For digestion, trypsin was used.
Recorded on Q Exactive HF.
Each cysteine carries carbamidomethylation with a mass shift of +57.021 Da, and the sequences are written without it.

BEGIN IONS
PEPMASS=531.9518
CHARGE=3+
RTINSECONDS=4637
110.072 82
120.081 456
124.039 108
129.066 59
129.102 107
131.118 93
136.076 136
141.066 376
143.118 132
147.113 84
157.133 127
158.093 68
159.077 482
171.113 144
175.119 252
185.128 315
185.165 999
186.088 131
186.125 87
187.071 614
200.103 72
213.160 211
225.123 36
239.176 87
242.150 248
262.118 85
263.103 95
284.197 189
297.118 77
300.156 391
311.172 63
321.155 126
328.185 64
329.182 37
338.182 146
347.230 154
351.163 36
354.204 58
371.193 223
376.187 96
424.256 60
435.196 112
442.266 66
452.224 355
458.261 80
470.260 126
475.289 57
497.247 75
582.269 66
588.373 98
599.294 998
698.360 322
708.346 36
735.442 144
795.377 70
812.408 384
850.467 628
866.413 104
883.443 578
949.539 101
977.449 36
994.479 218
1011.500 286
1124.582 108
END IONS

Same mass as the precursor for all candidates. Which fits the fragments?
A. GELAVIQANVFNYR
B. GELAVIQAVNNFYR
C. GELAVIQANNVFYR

A. Number of matched b and y ions: 13 for A, 11 for B and 11 for C.

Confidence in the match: secure
Fragment annotation:
120.08	immonium F
136.08	immonium Y
143.12	AV-CO internal
157.13	LA-CO internal
158.09	y1-NH3
159.08	a2
171.11	AV internal
175.12	y1
185.13	LA internal
185.17	VI-CO internal
186.09	AN internal
187.07	b2
200.10	QA internal
213.16	VI internal
242.15	IQ internal
262.12	FN internal
284.20	LAV internal
300.16	b3
321.16	y2-NH3
338.18	y2
371.19	b4
435.20	y3-NH3
442.27	a5
452.22	y3
470.26	b5
582.27	y4-NH3
599.29	y4
698.36	y5
795.38	y6-NH3
812.41	y6
866.41	y7-NH3
883.44	y7
994.48	y8-NH3
1011.50	y8
1124.58	y9